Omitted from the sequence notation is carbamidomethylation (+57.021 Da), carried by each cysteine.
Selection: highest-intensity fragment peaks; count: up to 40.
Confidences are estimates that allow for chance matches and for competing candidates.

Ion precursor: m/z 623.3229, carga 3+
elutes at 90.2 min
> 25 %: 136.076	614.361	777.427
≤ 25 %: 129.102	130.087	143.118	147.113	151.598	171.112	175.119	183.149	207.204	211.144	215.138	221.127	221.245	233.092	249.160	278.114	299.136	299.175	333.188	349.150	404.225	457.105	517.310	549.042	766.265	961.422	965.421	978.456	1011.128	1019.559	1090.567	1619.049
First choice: YNALTNTAEIYPIAGTR (99%)
Mass error: -0.4 ppm
Intensity explained: 83%
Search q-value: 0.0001
Order not fixed by the main ion series: Y1-N2, L4-A8, G15-T16
Explained peaks: 136.076 (immonium Y); 175.119 (y1); 183.149 (PI-CO internal); 211.144 (PI internal); 215.138 (LT internal); 278.114 (b2); 299.175 (y6-NH3++); 333.188 (y3); 349.150 (b3); 404.225 (y4); 517.310 (y5); 614.361 (y6); 777.427 (y7); 961.422 (b9-NH3); 978.456 (b9); 1019.559 (y9)

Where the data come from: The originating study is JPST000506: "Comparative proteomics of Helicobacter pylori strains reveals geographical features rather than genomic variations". The sample: organism: Helicobacter pylori. The peptides come from proteins digested with trypsin.